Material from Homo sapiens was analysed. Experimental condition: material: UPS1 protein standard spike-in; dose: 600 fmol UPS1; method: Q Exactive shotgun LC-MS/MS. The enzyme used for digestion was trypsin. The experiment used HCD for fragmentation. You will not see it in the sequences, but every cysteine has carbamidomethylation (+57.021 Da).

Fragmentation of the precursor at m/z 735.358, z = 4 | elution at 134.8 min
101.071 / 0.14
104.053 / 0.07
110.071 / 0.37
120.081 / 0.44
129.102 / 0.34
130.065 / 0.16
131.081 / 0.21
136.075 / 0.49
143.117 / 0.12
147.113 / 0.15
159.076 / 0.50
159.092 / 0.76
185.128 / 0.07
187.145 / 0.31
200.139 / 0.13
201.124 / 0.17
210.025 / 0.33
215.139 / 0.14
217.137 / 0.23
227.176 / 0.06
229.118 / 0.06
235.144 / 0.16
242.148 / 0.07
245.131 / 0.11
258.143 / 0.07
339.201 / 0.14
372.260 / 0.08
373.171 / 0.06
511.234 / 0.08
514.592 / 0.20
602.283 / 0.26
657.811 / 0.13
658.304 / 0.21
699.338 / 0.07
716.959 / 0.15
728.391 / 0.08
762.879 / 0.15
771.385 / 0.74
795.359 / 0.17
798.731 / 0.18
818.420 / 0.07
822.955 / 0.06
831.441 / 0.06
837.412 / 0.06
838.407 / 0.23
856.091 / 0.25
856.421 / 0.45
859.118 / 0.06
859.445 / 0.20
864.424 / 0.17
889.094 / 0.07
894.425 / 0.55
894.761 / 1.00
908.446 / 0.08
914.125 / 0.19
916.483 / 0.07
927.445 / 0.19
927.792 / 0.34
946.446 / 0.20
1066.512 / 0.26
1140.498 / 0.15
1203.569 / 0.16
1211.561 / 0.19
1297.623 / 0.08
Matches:
1) TGVN[Deamidated]GDSRYFLWPLQHGTLHFCGFK	secure
PTMs: deamidation on N4; Elemental formula: C136H192N36O36S; Intensity explained: 73%; Backbone bonds with an ion: 14 of 24; Species: Homo sapiens; Residues whose order the peaks leave open: G5-D6, S7-L11, P13-Q15, G17-T18, C22-F24
Peak labels:
147.113	y1
511.234	y4
658.304	y5
795.359	y6
908.446	y7
1066.512	y9
1203.569	y10
602.283	y10^2
771.385	y13^2
514.592	y13^3
864.424	y14^2
798.731	y19^3
856.091	y21^3
894.425	y22^3
927.445	y23^3
946.446	y24^3
159.076	b2
258.143	b3
373.171	b4
1211.561	b11
699.338	b12^2
129.102	y1-18
657.811	y11-17^2
762.879	y13-17^2
131.081	a2
187.145	internal TL-28
215.139	internal TL
242.148	internal LQ
339.201	internal PLQ
101.071	Q immonium
110.071	H immonium
120.081	F immonium
136.075	Y immonium
159.092	W immonium
856.421	y21^3 13C
894.761	y22^3 13C